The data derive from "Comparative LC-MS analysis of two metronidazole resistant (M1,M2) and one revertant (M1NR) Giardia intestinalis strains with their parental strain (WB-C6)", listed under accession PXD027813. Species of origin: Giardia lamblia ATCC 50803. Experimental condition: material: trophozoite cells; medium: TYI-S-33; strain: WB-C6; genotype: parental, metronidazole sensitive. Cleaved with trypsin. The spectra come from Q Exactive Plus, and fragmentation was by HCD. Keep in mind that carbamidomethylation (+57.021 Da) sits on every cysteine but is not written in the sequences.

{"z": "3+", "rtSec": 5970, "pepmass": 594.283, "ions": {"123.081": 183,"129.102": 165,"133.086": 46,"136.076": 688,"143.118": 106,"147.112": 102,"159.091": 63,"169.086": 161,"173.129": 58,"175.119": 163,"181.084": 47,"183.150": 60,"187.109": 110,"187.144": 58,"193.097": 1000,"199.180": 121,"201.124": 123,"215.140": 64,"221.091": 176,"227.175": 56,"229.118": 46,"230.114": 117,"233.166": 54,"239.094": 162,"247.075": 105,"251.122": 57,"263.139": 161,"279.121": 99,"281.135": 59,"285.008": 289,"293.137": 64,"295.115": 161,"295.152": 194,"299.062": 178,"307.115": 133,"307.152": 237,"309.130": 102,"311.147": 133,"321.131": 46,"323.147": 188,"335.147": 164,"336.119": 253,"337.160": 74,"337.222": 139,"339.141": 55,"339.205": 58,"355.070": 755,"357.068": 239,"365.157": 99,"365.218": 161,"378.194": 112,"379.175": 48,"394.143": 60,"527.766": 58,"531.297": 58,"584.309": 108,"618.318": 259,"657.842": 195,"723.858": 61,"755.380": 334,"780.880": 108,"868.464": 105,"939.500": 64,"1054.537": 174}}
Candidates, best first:
#1 GYDMFLDALHSLNER - 99%
Modifications: none
Formula: C78H117N21O25S
Calculated mass: 1779.8250 Da
Precursor neutral mass: 1779.827 Da
Peak assignments: [(136.076, "imm(Y)"), (175.119, "y1"), (193.097, "a2"), (221.091, "b2"), (336.119, "b3"), (378.194, "y6++"), (394.143, "internal DMF"), (527.766, "y9++"), (584.309, "y10++"), (618.318, "y5"), (657.842, "y11++"), (755.380, "y6"), (780.880, "y13++"), (868.464, "y7"), (939.500, "y8"), (1054.537, "y9")]